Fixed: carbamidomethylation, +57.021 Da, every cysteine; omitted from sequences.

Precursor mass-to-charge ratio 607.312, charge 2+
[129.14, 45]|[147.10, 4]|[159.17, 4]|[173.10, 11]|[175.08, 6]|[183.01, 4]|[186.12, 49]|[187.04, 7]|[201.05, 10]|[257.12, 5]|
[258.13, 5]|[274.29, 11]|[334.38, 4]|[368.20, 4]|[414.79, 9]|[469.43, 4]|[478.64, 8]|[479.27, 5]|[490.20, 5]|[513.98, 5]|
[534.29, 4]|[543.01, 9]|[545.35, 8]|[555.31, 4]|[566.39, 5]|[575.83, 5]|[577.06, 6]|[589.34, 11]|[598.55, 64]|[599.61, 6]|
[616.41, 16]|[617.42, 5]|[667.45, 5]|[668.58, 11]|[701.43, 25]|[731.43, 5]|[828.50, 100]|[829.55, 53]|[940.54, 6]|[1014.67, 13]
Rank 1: EAGKPDAAAEVR, probability 0.99
Molecular formula: C50H84N16O19 | Calculated mass: 1212.6099 Da | Intensity explained: 58% | Protein match: Proteophosphoglycan ppg4, related (TGME49_224540, S8F0G0) | Species: Toxoplasma gondii
Annotated peaks:
828.50: y8
598.55: precursor-H2O 2+
829.55: y8 isotope
616.41: y6
274.29: y2
173.10: a2
201.05: b2
543.01: y11 2+
414.79: y8 2+
545.35: y5
175.08: y1
940.54: b10
617.42: y6 isotope
731.43: y7
258.13: b3
368.20: b4-H2O
183.01: b2-H2O

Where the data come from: Organism(s): Toxoplasma gondii. Protease used: trypsin. The peptides were measured on Orbitrap Eclipse. Fragment tolerance: 0.5 m/z.